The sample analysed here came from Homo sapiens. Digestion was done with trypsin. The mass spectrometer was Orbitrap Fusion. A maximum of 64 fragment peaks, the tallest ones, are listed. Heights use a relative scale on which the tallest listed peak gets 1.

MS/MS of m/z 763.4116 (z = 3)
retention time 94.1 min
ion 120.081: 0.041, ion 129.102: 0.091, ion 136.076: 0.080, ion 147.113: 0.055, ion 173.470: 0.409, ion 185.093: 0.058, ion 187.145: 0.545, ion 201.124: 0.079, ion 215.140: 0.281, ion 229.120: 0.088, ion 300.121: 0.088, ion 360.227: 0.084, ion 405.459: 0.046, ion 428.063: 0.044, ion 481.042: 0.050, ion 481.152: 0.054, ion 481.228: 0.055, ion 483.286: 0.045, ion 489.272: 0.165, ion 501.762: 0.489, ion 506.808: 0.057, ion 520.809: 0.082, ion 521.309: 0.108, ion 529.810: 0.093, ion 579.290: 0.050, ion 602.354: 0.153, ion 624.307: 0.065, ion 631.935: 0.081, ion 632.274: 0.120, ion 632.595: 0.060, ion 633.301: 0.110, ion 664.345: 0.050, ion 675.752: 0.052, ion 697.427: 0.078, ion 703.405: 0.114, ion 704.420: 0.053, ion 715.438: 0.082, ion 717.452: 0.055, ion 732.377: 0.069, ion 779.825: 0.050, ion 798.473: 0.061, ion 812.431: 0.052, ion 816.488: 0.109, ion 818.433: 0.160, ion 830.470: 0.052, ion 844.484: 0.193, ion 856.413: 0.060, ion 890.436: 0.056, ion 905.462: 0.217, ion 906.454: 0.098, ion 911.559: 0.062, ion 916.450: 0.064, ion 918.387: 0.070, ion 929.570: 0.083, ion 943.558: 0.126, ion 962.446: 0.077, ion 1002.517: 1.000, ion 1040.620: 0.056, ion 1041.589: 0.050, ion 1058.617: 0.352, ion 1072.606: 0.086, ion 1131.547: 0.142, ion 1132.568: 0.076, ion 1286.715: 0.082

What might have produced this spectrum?
TLTGKTITLEVEPSDTIENVK
Confidence: high, 99%

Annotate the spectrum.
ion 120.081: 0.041 n/a, ion 129.102: 0.091 y1-H2O, ion 136.076: 0.080 n/a, ion 147.113: 0.055 y1, ion 173.470: 0.409 n/a, ion 185.093: 0.058 int. PS, ion 187.145: 0.545 a2, ion 201.124: 0.079 int. EV-CO, ion 215.140: 0.281 b2, ion 229.120: 0.088 int. EV, ion 300.121: 0.088 int. PSD, ion 360.227: 0.084 y3, ion 405.459: 0.046 n/a, ion 428.063: 0.044 n/a, ion 481.042: 0.050 n/a, ion 481.152: 0.054 n/a, ion 481.228: 0.055 n/a, ion 483.286: 0.045 n/a, ion 489.272: 0.165 y4, ion 501.762: 0.489 y9++, ion 506.808: 0.057 n/a, ion 520.809: 0.082 b10-H2O++, ion 521.309: 0.108 n/a, ion 529.810: 0.093 b10++, ion 579.290: 0.050 n/a, ion 602.354: 0.153 b6, ion 624.307: 0.065 n/a, ion 631.935: 0.081 n/a, ion 632.274: 0.120 n/a, ion 632.595: 0.060 n/a, ion 633.301: 0.110 n/a, ion 664.345: 0.050 n/a, ion 675.752: 0.052 n/a, ion 697.427: 0.078 b7-H2O, ion 703.405: 0.114 y6, ion 704.420: 0.053 n/a, ion 715.438: 0.082 b7, ion 717.452: 0.055 n/a, ion 732.377: 0.069 n/a, ion 779.825: 0.050 n/a, ion 798.473: 0.061 b8-H2O, ion 812.431: 0.052 n/a, ion 816.488: 0.109 b8, ion 818.433: 0.160 y7, ion 830.470: 0.052 n/a, ion 844.484: 0.193 n/a, ion 856.413: 0.060 n/a, ion 890.436: 0.056 n/a, ion 905.462: 0.217 y8, ion 906.454: 0.098 n/a, ion 911.559: 0.062 b9-H2O, ion 916.450: 0.064 n/a, ion 918.387: 0.070 n/a, ion 929.570: 0.083 b9, ion 943.558: 0.126 n/a, ion 962.446: 0.077 n/a, ion 1002.517: 1.000 y9, ion 1040.620: 0.056 n/a, ion 1041.589: 0.050 b10-NH3, ion 1058.617: 0.352 b10, ion 1072.606: 0.086 n/a, ion 1131.547: 0.142 y10, ion 1132.568: 0.076 n/a, ion 1286.715: 0.082 b12

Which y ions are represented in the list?
y1, y3, y4, y6, y7, y8, y9 and y10.

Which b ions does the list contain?
b2, b6, b7, b8, b9, b10 and b12.